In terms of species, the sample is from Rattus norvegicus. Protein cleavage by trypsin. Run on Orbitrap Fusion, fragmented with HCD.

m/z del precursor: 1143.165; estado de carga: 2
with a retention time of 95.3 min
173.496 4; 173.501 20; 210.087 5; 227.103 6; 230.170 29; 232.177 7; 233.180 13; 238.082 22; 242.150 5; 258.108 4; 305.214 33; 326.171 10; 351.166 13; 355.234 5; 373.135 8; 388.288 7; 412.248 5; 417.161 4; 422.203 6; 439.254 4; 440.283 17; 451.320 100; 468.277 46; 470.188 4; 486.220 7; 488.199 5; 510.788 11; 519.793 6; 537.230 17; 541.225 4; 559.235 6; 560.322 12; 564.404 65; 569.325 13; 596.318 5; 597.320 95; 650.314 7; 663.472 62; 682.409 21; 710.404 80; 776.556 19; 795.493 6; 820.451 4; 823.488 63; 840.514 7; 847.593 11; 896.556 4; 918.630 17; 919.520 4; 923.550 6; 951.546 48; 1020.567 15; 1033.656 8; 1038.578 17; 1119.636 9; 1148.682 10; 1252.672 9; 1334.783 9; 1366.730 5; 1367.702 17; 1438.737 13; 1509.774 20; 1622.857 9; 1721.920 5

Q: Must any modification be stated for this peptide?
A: Yes. The peptide carries the following: a TMTpro tag on the N-terminus and a TMTpro tag on K15.

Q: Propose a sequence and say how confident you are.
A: [+304.2071]-YEILQSVDDAAIVIK[+304.2071]
Estimated confidence: near certain

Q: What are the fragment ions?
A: 451.320 y1, 564.404 y2, 663.472 y3, 776.556 y4, 847.593 y5, 918.630 y6, 1033.656 y7, 1148.682 y8, 1334.783 y10, 468.277 b1, 597.320 b2, 710.404 b3, 823.488 b4, 951.546 b5, 1038.578 b6, 1252.672 b8, 1367.702 b9, 1438.737 b10, 1509.774 b11, 1622.857 b12, 1721.920 b13, 1020.567 b6-H2O, 1119.636 b7-H2O, 440.283 a1, 569.325 a2, 682.409 a3, 795.493 a4, 923.550 a5, 242.150 LQ internal, 258.108 DAA internal, 355.234 ILQ internal, 373.135 DDAA internal, 417.161 SVDD internal, 305.214 whole tag
Probably mixed in: [+304.2071]-ESWLVPGSNDLLLEVGPR, charge 2, m/z 1143.13; its peaks: 820.451 b4, 896.556 y8, 919.520 b5, 1366.730 y13